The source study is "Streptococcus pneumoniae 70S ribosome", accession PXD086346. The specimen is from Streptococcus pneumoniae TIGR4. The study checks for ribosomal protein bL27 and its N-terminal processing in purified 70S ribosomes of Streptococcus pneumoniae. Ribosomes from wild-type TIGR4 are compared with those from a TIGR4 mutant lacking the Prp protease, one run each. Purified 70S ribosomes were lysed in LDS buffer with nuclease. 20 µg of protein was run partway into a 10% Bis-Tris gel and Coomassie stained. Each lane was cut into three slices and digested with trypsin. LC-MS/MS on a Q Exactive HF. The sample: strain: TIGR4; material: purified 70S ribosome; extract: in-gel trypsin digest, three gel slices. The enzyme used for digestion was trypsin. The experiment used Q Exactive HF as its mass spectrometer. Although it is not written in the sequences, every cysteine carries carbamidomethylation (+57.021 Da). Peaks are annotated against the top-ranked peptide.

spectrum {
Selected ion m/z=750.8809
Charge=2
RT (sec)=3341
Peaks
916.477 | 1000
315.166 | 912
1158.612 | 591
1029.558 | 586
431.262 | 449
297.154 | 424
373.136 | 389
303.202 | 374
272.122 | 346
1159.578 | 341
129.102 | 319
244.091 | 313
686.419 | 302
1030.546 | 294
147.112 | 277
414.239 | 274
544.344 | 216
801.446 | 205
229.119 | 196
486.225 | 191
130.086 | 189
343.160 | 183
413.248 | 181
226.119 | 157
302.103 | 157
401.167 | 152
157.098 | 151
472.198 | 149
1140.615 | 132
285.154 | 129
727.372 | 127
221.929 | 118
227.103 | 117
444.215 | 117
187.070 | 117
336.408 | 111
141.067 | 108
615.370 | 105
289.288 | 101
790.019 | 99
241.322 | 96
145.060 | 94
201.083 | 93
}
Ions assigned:
- 147.11: y1 +K
- 303.20: y3 +GV
- 431.26: y4 +Q
- 544.34: y5 +I
- 615.37: y6 +A
- 686.42: y7 +A
- 801.45: y8 +D
- 916.48: y9 +D
- 1029.56: y10 +I
- 1158.61: y11 +E
- 187.07: b2 +AN[Deamidated]
- 244.09: b3 +G
- 343.16: b4 +V
- 472.20: b5 +E
- 129.10: y1-H2O
- 130.09: y1-NH3
- 413.25: y4-H2O
- 414.24: y4-NH3
- 315.17: a4
- 157.10: int(GV)
- 229.12: int(VE)
- 272.12: int(N[Deamidated]GV)
- 285.15: int(QGV)
- 373.14: int(DDAA)
- 401.17: int(N[Deamidated]GVE)
Possible sequences:
1. AN[Deamidated]GVEIDDAAIQGVK (very high)
Precursor mass error: +0.3 ppm; Bond coverage: 12 of 14; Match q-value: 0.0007; Order not shown by the fragments: A1-N2, G13-V14